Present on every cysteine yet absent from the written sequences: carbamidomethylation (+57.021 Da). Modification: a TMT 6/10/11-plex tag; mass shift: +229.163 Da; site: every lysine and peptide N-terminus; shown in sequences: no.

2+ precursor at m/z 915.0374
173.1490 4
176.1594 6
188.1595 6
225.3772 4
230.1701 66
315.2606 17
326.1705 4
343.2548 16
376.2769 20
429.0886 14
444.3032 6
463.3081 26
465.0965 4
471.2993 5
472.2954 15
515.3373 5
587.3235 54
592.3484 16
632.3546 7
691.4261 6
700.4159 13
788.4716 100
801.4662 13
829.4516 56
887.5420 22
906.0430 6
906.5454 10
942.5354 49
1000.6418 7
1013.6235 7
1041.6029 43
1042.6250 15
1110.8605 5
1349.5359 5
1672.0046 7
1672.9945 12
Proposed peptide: IEDLELVPVESK (99%)
PTMs: only the fixed ones
Chemical formula: C77[13C]8H143N15[15N]2O26
Theoretical neutral mass: 1828.0599 Da
Intensity explained: 79%
Bond coverage: 11 of 11
Organism: Rattus norvegicus
Neutral mass: 1828.060 Da
What each peak is: 788.47 (y5+), 230.17 (tag ion), 829.45 (b5+), 587.32 (b3+), 942.54 (b6+), 1041.60 (b7+), 463.31 (y2+), 887.54 (y6+), 376.28 (y1+), 315.26 (a1+), 592.35 (y3+), 343.25 (b1+), 472.30 (b2+), 700.42 (b4+), 444.30 (a2+), 691.43 (y4+), 326.17 (internal PVE)

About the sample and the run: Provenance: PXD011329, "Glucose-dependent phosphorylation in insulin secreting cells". The material is from Rattus norvegicus. Conditions of this sample: strain: INS-1E; material: cell lysate; medium: Krebs-Ringer bicarbonate HEPES buffer; multiplexed conditions: high glucose 16.7 mM and low glucose 2.5 mM at 5, 30 and 60 min. Cleavage enzyme: trypsin. These spectra were measured on LTQ Orbitrap Elite.